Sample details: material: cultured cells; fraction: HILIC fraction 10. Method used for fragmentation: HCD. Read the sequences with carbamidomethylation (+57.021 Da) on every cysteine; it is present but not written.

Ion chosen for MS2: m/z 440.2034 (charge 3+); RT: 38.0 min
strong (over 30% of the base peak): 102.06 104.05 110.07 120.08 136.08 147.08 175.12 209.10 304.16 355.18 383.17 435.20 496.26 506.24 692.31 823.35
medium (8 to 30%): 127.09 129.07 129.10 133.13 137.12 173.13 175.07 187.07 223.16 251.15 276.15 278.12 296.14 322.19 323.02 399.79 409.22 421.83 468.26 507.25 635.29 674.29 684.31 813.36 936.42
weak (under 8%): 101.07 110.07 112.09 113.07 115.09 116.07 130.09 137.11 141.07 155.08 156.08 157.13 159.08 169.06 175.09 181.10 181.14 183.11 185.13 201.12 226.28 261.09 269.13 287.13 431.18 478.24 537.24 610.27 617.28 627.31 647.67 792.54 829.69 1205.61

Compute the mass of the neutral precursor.
The m/z less the proton mass (1.00728), all multiplied by 3, is 1317.588 Da.

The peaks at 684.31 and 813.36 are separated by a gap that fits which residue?
The difference is 129.05, which corresponds to glutamate (E), residue mass 129.04.

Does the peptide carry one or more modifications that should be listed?
No reportable modification.

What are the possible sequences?
SSAHIMGEAMER (firm, 99%)

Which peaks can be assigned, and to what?
m/z 102.06: Imm-E
m/z 104.05: Imm-M
m/z 110.07: Imm-H
m/z 112.09: Imm-R-NH3
m/z 141.07: internal SA-H2O
m/z 147.08: a2
m/z 159.08: internal SA
m/z 169.06: internal GE-H2O
m/z 175.07: b2
m/z 175.12: y1
m/z 187.07: internal GE
m/z 209.10: internal AH
m/z 223.16: internal HI-CO
m/z 251.15: internal HI
m/z 261.09: internal ME
m/z 278.12: internal SAH-H2O
m/z 287.13: y2-NH3
m/z 296.14: internal SAH
m/z 304.16: y2
m/z 322.19: internal AHI
m/z 355.18: a4
m/z 383.17: b4
m/z 409.22: internal SAHI
m/z 435.20: y3
m/z 468.26: a5
m/z 478.24: b5-H2O
m/z 496.26: b5
m/z 506.24: y4
m/z 537.24: y9++
m/z 617.28: y5-H2O
m/z 635.29: y5
m/z 674.29: y6-H2O
m/z 684.31: b7
m/z 692.31: y6
m/z 813.36: b8
m/z 823.35: y7
m/z 936.42: y8

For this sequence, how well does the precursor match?
Error +5.9 ppm vs. calculated m/z 440.2008.

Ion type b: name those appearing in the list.
b2, b4, b5, b7 and b8.

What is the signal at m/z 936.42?
m/z 936.42 represents y8, namely the last 8 residues (IMGEAMER), charge 1+.